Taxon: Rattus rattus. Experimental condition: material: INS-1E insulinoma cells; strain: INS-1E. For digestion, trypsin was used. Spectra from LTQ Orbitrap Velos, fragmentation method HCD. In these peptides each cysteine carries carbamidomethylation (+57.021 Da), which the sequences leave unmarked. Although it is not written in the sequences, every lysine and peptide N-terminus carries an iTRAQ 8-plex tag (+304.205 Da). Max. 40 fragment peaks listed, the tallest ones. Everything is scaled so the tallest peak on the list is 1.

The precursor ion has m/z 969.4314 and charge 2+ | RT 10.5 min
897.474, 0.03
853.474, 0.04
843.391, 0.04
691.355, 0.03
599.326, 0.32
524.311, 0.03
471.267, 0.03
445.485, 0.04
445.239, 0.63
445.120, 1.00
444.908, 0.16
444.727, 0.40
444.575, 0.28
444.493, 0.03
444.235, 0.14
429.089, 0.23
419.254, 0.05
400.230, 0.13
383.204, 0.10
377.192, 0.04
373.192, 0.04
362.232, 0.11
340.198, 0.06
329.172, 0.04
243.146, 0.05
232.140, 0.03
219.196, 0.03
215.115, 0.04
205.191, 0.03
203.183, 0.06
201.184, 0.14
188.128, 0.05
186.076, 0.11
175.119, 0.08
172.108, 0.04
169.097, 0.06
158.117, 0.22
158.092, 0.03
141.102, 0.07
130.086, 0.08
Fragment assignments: 175.119 -> y1 | 232.140 -> y2 | 400.230 -> y4 | 471.267 -> y5 | 599.326 -> y7 | 843.391 -> y9 | 362.232 -> b1 | 419.254 -> b2 | 691.355 -> b6 | 158.092 -> y1-NH3 | 215.115 -> y2-NH3 | 383.204 -> y4-NH3
Rank 1: GGTGGGECDEDGAAPAGR - high
Modifications: only the fixed ones; Monoisotopic mass: 1936.8488 Da; Error: -0.3 ppm; Intensity explained: 19%; Cleavages seen: 9 of 17; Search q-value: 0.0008